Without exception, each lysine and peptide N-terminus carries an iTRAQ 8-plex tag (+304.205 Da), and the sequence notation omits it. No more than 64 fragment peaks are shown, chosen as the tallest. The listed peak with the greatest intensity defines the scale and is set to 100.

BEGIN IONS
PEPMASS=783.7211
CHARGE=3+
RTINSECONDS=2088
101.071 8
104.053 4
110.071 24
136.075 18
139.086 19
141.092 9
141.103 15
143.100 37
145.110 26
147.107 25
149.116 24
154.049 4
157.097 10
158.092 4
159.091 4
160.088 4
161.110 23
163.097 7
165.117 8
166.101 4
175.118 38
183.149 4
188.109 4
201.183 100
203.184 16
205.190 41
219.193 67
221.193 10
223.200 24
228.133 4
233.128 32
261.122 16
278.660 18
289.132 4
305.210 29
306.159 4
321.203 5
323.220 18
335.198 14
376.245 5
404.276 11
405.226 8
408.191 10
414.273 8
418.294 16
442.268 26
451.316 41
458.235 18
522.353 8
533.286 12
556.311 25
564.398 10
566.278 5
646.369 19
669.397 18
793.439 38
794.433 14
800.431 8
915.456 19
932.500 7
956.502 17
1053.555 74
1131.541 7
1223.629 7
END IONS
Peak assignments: y1 at 175.118, y2 at 306.159, y3 at 405.226, y4 at 533.286, y5 at 646.369, y6 at 793.439, y7 at 956.502, y8 at 1053.555, b1 at 442.268, b2 at 556.311, b2^2 at 278.660, b3 at 669.397, b3^2 at 335.198, b4 at 800.431, b5 at 915.456, b5^2 at 458.235, y1-NH3 at 158.092, y2-NH3 at 289.132, b7-H2O at 1131.541, b7-H2O^2 at 566.278, a1 at 414.273, PYF internal at 408.191, immonium Q at 101.071, immonium M at 104.053, immonium H at 110.071, immonium Y at 136.075, whole tag at 305.210
Proposed peptide: HNIMDFSM[Oxidation]PYFIQVMR
Match probability: 0.99
Lower-ranked matches: none close
Modified residues: oxidation on M8
Elemental formula: C99[13C]7H161N26[15N]O27S3
Monoisotopic mass: 2348.1423 Da
Intensity explained: 41%
Backbone bonds with an ion: 13 of 15
Precursor neutral mass: 2348.141 Da
Order taken from the database: F6-M8

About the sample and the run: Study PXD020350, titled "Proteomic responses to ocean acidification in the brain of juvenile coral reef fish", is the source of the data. The sample originates from Acanthochromis polyacanthus. Sample conditions: material: whole brain; time: juvenile, 5 weeks old; extract: protein, tryptic peptides, SCX fractionated; mixed channels: control and elevated CO2 (short-term, long-term, inter-generational) for sensitive and tolerant parental phenotypes. The digest was prepared with trypsin. What were the spectra measured on? Q Exactive HF.